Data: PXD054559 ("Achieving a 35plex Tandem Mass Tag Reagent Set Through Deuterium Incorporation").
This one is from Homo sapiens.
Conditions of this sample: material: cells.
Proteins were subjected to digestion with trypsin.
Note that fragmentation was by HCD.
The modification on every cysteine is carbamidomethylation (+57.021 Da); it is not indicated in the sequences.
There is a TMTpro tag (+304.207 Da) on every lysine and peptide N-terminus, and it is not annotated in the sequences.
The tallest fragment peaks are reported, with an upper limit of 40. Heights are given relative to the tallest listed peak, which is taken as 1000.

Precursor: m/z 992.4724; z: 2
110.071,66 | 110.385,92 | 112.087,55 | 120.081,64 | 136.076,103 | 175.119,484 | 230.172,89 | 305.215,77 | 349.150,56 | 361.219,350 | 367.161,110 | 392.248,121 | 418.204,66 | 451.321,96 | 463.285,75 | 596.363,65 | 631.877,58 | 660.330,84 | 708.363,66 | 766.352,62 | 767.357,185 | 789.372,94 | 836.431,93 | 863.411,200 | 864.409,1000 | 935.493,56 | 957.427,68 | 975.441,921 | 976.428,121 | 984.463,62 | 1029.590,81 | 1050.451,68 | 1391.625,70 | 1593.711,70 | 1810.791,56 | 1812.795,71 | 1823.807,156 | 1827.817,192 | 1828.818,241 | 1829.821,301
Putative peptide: SAMNQVMEELENER - 99%
Modifications: only the fixed ones
Chemical formula: C74[13C]7H135N21[15N]2O30S2
Calculated monoisotopic mass: 1982.9362 Da
Intensity explained: 20%
Cleavages seen: 9 of 13
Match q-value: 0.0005
Ion assignments: 175.119 -> y1 +R; 418.204 -> y3 +NE; 660.330 -> y5 +LE; 789.372 -> y6 +E; 392.248 -> b1 +S; 463.285 -> b2 +A; 708.363 -> b4 +MN; 836.431 -> b5 +Q; 935.493 -> b6 +V; 112.087 -> imm. R-NH3; 305.215 -> cleaved tag